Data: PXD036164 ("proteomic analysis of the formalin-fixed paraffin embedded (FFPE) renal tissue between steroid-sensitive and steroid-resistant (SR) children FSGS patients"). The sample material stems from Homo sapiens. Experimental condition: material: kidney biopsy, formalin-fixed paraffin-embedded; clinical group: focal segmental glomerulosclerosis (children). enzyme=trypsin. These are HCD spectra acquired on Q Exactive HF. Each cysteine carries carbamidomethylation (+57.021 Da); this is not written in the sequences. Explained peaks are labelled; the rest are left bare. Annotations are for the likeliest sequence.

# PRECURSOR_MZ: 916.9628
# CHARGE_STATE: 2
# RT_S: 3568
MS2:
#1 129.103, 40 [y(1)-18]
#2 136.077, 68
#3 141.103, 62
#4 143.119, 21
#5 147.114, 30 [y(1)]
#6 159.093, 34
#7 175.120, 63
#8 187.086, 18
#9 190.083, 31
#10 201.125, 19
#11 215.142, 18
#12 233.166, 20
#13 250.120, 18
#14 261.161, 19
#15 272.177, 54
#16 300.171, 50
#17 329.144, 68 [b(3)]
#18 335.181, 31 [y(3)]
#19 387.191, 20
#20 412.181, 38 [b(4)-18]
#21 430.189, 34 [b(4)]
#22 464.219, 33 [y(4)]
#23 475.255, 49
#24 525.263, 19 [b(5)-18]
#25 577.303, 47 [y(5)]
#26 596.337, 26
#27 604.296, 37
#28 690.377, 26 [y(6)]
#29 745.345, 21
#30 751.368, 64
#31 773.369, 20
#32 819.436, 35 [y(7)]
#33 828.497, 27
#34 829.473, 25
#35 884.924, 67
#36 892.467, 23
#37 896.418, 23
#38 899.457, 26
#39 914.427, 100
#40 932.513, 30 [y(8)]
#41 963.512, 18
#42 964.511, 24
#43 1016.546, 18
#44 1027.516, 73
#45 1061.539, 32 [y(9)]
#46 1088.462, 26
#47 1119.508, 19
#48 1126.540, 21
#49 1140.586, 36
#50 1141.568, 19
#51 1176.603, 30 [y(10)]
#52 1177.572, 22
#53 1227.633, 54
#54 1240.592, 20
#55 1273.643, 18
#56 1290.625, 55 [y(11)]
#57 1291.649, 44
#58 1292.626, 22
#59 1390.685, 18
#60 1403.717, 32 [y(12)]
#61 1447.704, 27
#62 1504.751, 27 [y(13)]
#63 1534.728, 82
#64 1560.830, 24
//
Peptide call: DGK(+27.99)TLNDELEIIEGMK [medium] or (+27.99)-DGKTLNDELEIIEGMK [very low]
Same sequence; the site is what is uncertain.
Protein match: 60 kDa heat shock protein, mitochondrial (HSPD1, P10809)
Residues: 203-218
Organism: Homo sapiens